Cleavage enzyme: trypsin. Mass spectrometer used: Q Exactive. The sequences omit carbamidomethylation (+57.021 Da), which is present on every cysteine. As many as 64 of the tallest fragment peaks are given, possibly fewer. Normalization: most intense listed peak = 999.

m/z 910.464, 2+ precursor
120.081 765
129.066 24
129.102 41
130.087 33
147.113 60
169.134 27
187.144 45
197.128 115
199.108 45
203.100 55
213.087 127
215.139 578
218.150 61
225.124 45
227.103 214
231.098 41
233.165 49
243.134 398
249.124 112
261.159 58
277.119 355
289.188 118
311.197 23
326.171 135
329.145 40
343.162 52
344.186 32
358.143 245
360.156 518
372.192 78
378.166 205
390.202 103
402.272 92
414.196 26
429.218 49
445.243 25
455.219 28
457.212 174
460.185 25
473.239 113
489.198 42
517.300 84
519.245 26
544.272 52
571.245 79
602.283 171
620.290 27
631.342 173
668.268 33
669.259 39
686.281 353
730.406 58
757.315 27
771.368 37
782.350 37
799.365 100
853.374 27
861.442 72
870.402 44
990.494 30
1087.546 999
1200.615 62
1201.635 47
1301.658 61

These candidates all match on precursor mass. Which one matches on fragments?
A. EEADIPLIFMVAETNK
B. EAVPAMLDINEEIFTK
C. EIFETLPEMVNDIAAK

Selected: C, EIFETLPEMVNDIAAK.

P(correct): 99%
Annotated peaks: 147.113 (y1); 218.150 (y2); 289.188 (y3); 402.272 (y4); 517.300 (y5); 631.342 (y6); 730.406 (y7); 861.442 (y8); 990.494 (y9); 1087.546 (y10); 544.272 (y10++); 1200.615 (y11); 1301.658 (y12); 243.134 (b2); 390.202 (b3); 519.245 (b4); 620.290 (b5); 129.102 (y1-H2O); 130.087 (y1-NH3); 225.124 (b2-H2O); 372.192 (b3-H2O); 602.283 (b5-H2O); 215.139 (a2); 199.108 (PE-CO internal); 213.087 (ET-H2O internal); 227.103 (PE internal); 231.098 (ET internal); 233.165 (IF-CO internal); 249.124 (FE-CO internal); 261.159 (IF internal); 277.119 (FE internal); 329.145 (VND internal); 343.162 (NDI internal); 358.143 (PEM internal); 360.156 (EMV internal); 378.166 (FET internal); 414.196 (NDIA internal); 457.212 (PEMV internal); 460.185 (MVND internal); 686.281 (PEMVND internal); 120.081 (F immonium)